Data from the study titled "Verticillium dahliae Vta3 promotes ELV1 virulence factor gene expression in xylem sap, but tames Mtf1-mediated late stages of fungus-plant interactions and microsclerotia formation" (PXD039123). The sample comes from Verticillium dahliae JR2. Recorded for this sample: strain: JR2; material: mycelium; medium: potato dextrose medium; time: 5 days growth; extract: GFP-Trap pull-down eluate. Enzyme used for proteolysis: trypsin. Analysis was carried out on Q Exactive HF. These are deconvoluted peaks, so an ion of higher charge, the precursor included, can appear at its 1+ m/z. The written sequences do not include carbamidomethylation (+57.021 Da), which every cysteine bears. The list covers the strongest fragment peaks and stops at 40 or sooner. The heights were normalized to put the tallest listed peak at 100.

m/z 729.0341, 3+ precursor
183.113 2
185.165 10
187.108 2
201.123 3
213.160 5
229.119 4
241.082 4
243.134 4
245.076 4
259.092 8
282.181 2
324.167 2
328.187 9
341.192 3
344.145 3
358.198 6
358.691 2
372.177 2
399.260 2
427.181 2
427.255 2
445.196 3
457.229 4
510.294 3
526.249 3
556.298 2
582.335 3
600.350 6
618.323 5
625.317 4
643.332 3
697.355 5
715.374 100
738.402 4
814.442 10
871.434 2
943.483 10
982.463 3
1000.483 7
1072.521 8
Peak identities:
y6 618.323
y7 715.374
y8 814.442
y9 943.483
y10 1072.521
b2 213.160
b3 328.187
b4 427.255
b5 556.298
b6 643.332
b8 871.434
b9 1000.483
b6-H2O 625.317
b7-H2O 738.402
a2 185.165
a4 399.260
int(SI-H2O) 183.113
int(SI) 201.123
int(LD) 229.119
int(EE-H2O) 241.082
int(EI) 243.134
int(DE) 245.076
int(EE) 259.092
int(PSR) 341.192
int(DVE) 344.145
int(EIE) 372.177
int(ESID) 445.196
int(LDVE) 457.229
int(PSRLGA) 582.335
Candidates:
#1 VLDVESIDEIEEVPSRLGAD (confidence 0.99)
Chemical formula: C93H153N23O37
Share of listed intensity explained: 86%
Cleavages seen: 12 of 19
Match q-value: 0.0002
Protein match: ADF-H domain-containing protein (BJF96_g3512, A0AA44WKR3)
Residues: 122-141
Taxon: Verticillium dahliae
Order not shown by the fragments: V1-L2, I7-D8, S15-D20